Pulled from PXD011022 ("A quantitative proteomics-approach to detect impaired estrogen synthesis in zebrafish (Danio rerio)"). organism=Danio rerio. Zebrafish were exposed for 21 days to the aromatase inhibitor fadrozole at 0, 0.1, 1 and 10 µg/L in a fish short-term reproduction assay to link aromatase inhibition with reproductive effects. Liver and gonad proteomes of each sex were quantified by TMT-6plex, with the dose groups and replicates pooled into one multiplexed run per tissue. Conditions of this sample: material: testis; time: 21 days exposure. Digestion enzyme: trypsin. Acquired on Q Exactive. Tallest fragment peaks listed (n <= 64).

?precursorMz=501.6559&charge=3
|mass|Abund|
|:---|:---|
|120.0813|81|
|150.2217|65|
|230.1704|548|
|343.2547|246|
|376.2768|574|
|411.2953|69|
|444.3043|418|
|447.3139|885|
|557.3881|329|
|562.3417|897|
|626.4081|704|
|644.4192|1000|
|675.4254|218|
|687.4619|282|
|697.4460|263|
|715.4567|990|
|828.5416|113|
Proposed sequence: [TMT6plex]-LTLSALIDAK[TMT6plex] (confidence 99%)
PTMs: a TMT 6/10/11-plex tag on the N-terminus and a TMT 6/10/11-plex tag on K10 | Theoretical neutral mass: 1501.9485 Da | Precursor error: -1.8 ppm | Share of listed intensity explained: 97% | Cleavages seen: 9 of 9 | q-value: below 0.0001 | Protein's organism: Danio rerio | Residues whose order the peaks leave open: none
Peak identities: 644.42 -> b(4), 715.46 -> b(5), 562.34 -> y(3), 447.31 -> y(2), 626.41 -> b(4)-18, 376.28 -> y(1), 230.17 -> tag ion, 444.30 -> b(2), 557.39 -> b(3), 687.46 -> a(5), 697.45 -> b(5)-18, 343.25 -> b(1), 675.43 -> y(4), 828.54 -> b(6)